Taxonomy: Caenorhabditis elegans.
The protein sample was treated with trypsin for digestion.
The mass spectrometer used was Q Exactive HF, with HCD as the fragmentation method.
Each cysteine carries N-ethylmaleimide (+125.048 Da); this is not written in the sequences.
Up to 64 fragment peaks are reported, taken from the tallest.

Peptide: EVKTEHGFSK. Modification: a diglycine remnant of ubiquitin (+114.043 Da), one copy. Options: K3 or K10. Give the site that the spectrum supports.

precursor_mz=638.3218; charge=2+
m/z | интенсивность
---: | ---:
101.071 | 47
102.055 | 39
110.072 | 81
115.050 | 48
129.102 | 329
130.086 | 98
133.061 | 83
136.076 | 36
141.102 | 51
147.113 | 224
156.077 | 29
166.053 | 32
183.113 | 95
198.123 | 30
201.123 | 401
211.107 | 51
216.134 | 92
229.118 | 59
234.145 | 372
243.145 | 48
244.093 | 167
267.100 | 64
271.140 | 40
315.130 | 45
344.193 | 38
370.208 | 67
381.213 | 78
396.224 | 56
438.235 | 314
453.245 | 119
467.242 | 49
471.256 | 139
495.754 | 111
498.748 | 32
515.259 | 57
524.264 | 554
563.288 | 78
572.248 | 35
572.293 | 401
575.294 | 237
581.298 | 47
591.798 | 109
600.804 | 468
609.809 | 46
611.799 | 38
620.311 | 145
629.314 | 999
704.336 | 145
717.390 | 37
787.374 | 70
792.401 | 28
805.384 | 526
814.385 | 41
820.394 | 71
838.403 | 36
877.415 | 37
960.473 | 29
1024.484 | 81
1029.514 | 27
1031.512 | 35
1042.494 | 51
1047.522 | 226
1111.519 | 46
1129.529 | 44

Modification site K3, peptide EVK[GG]TEHGFSK. Fits K3, not K10: y2 at 234.145, y4 at 438.235 and y7 at 805.384.

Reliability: 99%
Fragment annotation:
ion	m/z
a1	102.06
imm(H)	110.07
y1-H2O	129.10
y1-NH3	130.09
y1	147.11
a2	201.12
b2-H2O	211.11
y2-H2O	216.13
b2	229.12
y2	234.15
K[GG]T internal	344.19
y3	381.21
y4	438.24
b3-H2O	453.25
b3	471.26
y8-H2O(2+)	515.26
y8(2+)	524.26
y5	575.29
p-H2O(2+)	629.31
y6	704.34
y7-H2O	787.37
y7	805.38
b6-H2O	820.39
b6	838.40
b7-H2O	877.42
b8-H2O	1024.48
y8-H2O	1029.51
b8	1042.49
y8	1047.52
b9-H2O	1111.52
b9	1129.53